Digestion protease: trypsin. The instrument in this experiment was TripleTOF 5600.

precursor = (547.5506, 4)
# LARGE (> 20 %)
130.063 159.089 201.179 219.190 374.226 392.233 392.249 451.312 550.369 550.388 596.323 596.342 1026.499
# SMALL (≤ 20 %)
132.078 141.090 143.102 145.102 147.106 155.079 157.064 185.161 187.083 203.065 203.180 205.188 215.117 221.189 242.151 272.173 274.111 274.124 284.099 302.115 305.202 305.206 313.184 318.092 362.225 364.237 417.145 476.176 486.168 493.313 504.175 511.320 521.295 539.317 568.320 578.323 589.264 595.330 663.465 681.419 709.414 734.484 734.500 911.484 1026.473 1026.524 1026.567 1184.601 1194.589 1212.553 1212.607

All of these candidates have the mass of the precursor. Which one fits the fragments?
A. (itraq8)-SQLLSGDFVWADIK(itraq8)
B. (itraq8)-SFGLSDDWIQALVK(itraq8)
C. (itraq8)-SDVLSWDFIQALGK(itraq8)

(itraq8)-SFGLSDDWIQALVK(itraq8), choice B. Count of matched b and y ions: 2 for A, 11 for B and 2 for C.

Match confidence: confident, 99%
What each peak is: {"451.312": "y(1)+", "550.388": "y(2)+", "663.465": "y(3)+", "734.500": "y(4)+", "392.249": "b(1)+", "539.317": "b(2)+", "596.342": "b(3)+", "709.414": "b(4)+", "911.484": "b(6)+", "1026.499": "b(7)+", "1212.607": "b(8)+", "521.295": "b(2)-H2O+", "578.323": "b(3)-H2O+", "1194.589": "b(8)-H2O+", "364.237": "a(1)+", "511.320": "a(2)+", "568.320": "a(3)+", "681.419": "a(4)+", "1184.601": "a(8)+", "203.065": "int(SD)", "242.151": "int(IQ)", "274.124": "int(DW-CO)", "302.115": "int(DW)", "313.184": "int(IQA)", "318.092": "int(SDD)", "417.145": "int(DDW)", "504.175": "int(SDDW)", "159.089": "imm(W)"}